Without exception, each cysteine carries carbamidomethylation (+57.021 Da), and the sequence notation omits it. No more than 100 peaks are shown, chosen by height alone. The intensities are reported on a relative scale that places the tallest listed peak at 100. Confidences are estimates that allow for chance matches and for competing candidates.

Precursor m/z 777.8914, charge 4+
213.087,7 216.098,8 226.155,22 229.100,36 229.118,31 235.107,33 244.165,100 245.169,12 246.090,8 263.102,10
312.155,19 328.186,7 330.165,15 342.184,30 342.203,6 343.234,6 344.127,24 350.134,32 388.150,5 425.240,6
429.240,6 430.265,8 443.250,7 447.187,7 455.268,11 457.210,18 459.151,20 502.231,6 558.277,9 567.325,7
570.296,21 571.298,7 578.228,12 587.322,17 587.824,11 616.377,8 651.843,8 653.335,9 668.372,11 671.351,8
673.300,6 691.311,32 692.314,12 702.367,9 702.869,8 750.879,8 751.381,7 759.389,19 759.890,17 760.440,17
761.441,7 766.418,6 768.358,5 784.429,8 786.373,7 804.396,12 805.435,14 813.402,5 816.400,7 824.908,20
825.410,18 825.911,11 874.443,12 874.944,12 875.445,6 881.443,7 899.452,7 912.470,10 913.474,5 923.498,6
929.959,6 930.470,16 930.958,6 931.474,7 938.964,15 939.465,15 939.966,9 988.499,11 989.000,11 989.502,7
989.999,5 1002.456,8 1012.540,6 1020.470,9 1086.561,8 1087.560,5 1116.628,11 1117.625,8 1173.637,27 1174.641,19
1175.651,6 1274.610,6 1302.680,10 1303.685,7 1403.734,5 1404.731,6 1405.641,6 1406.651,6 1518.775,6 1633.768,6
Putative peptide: SFDPMIIDTLVEVMNTEGPTLHTHSVPK (confidence 99%)
PTMs: none | Elemental formula: C137H218N34O44S2 | Calculated mass: 3107.5308 Da | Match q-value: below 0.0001 | Source protein: Glutathione reductase (gor, B6EP79) | Position in protein: 205-232 | Observed mass: 3107.536 Da | Order not shown by the fragments: S1-F2, D8-T9, G18-L21, P27-K28
Peak assignments:
  244.165 y2
  343.234 y3
  430.265 y4
  567.325 y5
  668.372 y6
  805.435 y7
  1173.637 y11
  587.322 y11(2+)
  1302.680 y12
  651.843 y12(2+)
  1403.734 y13
  702.367 y13(2+)
  759.389 y14(2+)
  824.908 y15(2+)
  874.443 y16(2+)
  938.964 y17(2+)
  988.499 y18(2+)
  235.107 b2
  350.134 b3
  447.187 b4
  578.228 b5
  691.311 b6
  804.396 b7
  1020.470 b9
  226.155 y2-H2O
  750.879 y14-NH3(2+)
  816.400 y15-NH3(2+)
  929.959 y17-H2O(2+)
  1086.561 y20-H2O(2+)
  673.300 b6-H2O
  1002.456 b9-H2O
  213.087 int(DP)
  216.098 int(NT)
  229.100 int(PM)
  229.118 int(ID)
  246.090 int(MN)
  263.102 int(FD)
  312.155 int(IDT-H2O)
  328.186 int(VEV)
  330.165 int(IDT)
  342.184 int(PMI)
  342.203 int(IID)
  344.127 int(DPM)
  443.250 int(IIDT)
  455.268 int(PMII)
  457.210 int(DPMI)
  570.296 int(PMIID)
  245.169 y2 13C
  571.298 int(PMIID) 13C
  587.824 y11(2+) 13C
  692.314 b6 13C
  702.869 y13(2+) 13C
  751.381 y14-NH3(2+) 13C
  759.890 y14(2+) 13C
  825.410 y15(2+) 13C
  825.911 y15(2+) 13C2
  874.944 y16(2+) 13C
  875.445 y16(2+) 13C2
  939.465 y17(2+) 13C
  939.966 y17(2+) 13C2
  989.000 y18(2+) 13C
  989.502 y18(2+) 13C2
  989.999 y18(2+) 13C3
  1174.641 y11 13C
  1175.651 y11 13C2
  1303.685 y12 13C
  1404.731 y13 13C

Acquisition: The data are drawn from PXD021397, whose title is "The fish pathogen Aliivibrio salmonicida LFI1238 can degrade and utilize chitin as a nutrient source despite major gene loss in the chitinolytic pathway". Species of origin: Aliivibrio salmonicida LFI1238. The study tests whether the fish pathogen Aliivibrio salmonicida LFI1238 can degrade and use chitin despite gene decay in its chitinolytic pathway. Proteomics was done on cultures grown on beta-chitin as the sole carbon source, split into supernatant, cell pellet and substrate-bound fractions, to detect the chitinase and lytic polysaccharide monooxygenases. Cultures in minimal medium with 1% beta-chitin harvested at mid-exponential phase; supernatant, pellet and chitin-bound fractions; BugBuster lysis, TCA precipitation, short SDS-gel cleanup, in-gel trypsin digestion, C18 ZipTip; label-free LC-MS/MS on Q Exactive. Experimental condition: strain: LFI1238; medium: minimal medium with 1% beta-chitin as sole carbon source; time: mid-exponential phase. The proteins had been digested by trypsin. Mass spectrometer Q Exactive, fragmentation HCD.